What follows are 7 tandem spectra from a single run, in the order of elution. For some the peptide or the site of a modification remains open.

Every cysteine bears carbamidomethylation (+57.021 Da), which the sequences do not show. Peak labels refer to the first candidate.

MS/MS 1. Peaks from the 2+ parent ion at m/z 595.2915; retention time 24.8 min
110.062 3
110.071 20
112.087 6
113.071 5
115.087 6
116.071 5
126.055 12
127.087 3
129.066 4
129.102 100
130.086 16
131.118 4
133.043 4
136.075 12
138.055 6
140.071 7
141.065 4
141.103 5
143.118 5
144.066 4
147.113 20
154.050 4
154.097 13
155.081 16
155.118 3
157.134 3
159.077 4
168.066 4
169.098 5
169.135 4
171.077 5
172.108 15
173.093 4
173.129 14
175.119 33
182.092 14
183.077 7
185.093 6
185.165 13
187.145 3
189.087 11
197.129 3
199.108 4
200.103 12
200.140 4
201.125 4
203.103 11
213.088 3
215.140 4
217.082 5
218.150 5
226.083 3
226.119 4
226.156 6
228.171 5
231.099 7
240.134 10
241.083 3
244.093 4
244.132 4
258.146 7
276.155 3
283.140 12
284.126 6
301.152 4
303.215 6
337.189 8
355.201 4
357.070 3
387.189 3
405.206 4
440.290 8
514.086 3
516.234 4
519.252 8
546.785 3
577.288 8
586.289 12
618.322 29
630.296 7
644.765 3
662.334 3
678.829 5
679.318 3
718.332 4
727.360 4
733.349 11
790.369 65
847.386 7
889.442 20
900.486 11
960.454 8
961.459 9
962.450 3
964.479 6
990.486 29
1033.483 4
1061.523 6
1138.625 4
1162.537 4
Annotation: -
Call: unidentified

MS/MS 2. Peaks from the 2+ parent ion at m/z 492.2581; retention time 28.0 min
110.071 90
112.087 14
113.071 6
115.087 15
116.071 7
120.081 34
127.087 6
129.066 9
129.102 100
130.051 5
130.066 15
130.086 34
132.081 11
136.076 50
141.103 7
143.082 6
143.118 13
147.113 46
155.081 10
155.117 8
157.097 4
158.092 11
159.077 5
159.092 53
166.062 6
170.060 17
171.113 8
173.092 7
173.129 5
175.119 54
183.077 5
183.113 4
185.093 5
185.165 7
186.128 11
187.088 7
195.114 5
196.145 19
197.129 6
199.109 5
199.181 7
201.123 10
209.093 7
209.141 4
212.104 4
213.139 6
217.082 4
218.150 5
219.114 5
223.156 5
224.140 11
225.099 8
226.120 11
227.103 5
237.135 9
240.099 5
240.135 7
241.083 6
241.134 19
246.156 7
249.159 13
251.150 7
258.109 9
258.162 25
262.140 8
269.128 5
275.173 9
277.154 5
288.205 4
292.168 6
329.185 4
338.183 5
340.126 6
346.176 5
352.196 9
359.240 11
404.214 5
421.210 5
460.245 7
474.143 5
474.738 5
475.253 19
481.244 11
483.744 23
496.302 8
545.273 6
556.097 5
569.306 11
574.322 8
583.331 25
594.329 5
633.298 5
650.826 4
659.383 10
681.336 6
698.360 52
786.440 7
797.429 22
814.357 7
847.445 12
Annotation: -
Call: no peptide assigned

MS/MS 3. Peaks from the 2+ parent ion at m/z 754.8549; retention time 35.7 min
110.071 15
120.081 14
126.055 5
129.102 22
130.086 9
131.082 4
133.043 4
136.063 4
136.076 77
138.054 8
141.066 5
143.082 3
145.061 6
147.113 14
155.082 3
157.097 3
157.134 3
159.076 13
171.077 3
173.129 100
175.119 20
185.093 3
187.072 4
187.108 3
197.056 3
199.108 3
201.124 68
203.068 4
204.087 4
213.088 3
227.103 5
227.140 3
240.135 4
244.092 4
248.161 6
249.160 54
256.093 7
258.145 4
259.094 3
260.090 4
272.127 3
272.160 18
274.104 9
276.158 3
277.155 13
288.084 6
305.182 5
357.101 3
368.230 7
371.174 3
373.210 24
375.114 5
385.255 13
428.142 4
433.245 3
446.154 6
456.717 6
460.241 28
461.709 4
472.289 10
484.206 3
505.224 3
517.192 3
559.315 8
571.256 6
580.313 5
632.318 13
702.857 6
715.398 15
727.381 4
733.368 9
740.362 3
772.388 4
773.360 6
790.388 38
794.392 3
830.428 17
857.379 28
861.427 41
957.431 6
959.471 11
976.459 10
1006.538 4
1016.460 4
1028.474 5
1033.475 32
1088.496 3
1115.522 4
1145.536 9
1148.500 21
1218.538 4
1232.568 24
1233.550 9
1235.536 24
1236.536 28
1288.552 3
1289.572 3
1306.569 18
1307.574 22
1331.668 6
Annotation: -
Call: no reliable match

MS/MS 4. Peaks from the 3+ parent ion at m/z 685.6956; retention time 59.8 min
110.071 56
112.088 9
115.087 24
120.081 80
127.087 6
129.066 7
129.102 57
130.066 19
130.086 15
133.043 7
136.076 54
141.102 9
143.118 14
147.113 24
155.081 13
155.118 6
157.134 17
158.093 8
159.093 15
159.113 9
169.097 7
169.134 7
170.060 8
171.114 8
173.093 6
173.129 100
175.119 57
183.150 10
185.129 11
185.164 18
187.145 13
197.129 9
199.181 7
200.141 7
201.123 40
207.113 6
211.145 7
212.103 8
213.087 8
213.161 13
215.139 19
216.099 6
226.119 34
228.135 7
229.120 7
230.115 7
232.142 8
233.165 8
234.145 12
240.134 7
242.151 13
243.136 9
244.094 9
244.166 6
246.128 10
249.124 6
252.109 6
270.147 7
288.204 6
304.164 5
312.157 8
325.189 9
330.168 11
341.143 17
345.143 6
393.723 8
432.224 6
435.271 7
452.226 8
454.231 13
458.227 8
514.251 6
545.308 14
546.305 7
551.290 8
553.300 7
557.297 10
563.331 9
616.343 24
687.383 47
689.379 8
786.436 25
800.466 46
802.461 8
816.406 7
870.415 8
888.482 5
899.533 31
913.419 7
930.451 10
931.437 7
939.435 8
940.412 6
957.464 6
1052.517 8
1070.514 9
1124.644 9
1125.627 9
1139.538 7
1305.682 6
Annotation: -
Call: not identified
Some peaks fit a peptide that may have been co-isolated: LTDQVMQNPQVLAALQER (3+, m/z 685.36): 175.12 is y1+ | 215.14 is b2+ | 304.16 is y2+ | 330.17 is b3+ | 458.23 is b4+ | 545.31 is y4+ | 616.34 is y5+ | 687.38 is y6+ | 800.47 is y7+ | 899.53 is y8+ | 1124.64 is y10+

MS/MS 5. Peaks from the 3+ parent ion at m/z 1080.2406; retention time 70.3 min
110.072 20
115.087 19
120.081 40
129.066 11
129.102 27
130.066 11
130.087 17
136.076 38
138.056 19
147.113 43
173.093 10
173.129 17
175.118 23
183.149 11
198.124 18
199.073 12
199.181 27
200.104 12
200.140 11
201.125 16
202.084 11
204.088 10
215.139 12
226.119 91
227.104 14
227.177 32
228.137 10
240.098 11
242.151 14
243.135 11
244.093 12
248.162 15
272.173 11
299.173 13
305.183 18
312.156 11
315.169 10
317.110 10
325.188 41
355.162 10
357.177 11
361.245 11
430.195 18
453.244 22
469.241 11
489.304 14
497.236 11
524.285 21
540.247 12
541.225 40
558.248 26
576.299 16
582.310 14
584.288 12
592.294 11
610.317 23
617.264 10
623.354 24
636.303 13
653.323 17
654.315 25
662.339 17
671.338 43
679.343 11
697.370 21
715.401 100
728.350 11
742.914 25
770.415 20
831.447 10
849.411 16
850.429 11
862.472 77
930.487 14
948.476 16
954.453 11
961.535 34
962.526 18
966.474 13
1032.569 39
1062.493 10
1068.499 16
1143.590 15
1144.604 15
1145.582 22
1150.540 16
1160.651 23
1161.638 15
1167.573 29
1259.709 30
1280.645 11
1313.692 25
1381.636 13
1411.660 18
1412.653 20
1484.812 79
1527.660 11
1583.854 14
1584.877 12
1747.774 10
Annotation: -
Call: no reliable match

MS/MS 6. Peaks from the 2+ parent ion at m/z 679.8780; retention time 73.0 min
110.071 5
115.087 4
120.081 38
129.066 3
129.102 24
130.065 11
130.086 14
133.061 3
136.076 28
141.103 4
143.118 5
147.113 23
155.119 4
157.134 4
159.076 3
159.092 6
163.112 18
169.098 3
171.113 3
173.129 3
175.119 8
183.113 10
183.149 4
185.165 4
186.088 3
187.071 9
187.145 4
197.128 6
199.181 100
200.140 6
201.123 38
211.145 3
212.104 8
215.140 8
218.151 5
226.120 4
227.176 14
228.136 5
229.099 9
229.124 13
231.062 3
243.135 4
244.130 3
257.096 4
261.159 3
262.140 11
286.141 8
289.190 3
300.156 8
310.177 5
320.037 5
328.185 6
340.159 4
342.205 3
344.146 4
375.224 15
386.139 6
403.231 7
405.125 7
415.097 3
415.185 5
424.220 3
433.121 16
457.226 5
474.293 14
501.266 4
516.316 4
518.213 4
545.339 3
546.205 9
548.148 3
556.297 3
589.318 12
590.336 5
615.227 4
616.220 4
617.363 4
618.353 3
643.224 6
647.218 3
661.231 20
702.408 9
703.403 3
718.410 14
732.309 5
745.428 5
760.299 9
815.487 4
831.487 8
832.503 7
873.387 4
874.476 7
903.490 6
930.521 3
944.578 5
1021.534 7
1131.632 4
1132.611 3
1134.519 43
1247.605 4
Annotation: 147.11 is y1+ | 310.18 is y7++ | 718.41 is y8+ | 831.49 is y9+ | 344.15 is b3+ | 457.23 is b4+ | 129.10 is y1-H2O+ | 130.09 is y1-NH3+ | 201.12 is a2+
Call: VEDLALVSGVGATK
Assignment confidence: tentative, 55%
Competing matches: anything else [tentative, 45%]

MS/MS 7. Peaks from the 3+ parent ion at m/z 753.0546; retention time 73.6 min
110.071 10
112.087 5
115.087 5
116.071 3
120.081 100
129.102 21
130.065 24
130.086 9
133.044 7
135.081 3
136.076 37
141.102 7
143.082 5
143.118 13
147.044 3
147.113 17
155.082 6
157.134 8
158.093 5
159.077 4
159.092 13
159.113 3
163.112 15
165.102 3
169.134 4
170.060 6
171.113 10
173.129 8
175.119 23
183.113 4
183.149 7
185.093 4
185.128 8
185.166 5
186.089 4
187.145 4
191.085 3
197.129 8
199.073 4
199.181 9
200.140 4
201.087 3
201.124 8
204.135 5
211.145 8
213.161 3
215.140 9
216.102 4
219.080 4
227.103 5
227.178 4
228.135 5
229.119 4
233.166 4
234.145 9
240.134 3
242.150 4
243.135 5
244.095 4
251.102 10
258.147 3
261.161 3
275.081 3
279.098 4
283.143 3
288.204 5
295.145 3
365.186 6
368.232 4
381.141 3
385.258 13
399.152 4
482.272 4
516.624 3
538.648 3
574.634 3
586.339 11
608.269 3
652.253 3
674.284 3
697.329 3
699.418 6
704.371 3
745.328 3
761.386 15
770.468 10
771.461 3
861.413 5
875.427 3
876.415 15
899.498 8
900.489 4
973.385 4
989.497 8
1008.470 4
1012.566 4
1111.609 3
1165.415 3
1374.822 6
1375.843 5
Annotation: -
Call: no confident match
Some peaks fit a peptide that may have been co-isolated: AVANETGAFFFLINGPEIMSK (3+, m/z 752.72): 147.11 is y1+ | 171.11 is b2+ | 234.15 is y2+ | 242.15 is b3+ | 365.19 is y3+ | 761.39 is y7+ | 861.41 is b9+ | 875.43 is y8+

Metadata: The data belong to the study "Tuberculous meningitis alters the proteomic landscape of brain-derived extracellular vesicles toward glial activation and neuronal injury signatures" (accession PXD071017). The specimen is from Oryctolagus cuniculus. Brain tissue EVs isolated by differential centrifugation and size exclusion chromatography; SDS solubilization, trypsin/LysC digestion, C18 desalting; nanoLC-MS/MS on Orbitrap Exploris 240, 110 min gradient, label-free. Conditions of this sample: material: brain-derived extracellular vesicles. Enzyme: trypsin. Instrument = Orbitrap Exploris 240.